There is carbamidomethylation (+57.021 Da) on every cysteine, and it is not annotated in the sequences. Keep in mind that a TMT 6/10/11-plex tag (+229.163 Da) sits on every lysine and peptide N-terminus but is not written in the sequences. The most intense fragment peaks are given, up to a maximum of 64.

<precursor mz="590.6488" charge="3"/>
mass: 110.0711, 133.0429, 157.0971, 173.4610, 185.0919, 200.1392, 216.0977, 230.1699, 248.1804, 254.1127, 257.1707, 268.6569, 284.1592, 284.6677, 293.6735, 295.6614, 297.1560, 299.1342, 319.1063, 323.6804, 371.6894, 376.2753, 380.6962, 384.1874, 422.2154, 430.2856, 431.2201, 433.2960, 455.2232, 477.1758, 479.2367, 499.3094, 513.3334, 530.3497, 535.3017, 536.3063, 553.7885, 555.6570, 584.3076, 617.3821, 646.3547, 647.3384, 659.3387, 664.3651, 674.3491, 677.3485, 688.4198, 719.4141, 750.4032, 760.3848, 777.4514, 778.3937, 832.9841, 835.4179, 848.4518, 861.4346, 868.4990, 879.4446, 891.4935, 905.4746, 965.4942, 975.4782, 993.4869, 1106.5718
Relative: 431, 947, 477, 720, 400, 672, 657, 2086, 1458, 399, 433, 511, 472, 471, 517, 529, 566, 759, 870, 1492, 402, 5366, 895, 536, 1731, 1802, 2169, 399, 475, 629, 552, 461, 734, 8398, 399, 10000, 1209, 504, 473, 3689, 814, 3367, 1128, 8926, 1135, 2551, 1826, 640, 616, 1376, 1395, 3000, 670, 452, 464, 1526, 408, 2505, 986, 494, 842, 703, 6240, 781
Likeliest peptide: SICSTTNIQCK (almost certain, 99%)
Modifications: only the fixed ones
Molecular formula: C67[13C]8H130N18[15N]2O24S2
Calculated monoisotopic mass: 1768.9217 Da
Error: +1.6 ppm
Explained intensity: 59%
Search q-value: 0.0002
Taxon: Homo sapiens
Stretches of unproven order: S1-I2, C3-S4
Peak identities:
536.3063: y2
664.3651: y3
993.4869: b7
376.2753: y1
647.3384: y3-NH3
778.3937: b5
677.3485: b4
879.4446: b6
230.1699: intact tag
430.2856: b2
861.4346: b6-H2O
777.4514: y4
760.3848: b5-H2O
659.3387: b4-H2O
891.4935: y5
133.0429: C(cam) immonium
965.4942: a7
646.3547: y3-H2O
1106.5718: b8
975.4782: b7-H2O
216.0977: int. TN
750.4032: a5
268.6569: y2^2

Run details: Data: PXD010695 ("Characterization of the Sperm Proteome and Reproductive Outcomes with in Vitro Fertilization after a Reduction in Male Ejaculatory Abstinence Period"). Sample species: Homo sapiens. Enzyme: trypsin. How were the spectra acquired? On Orbitrap Fusion, using HCD.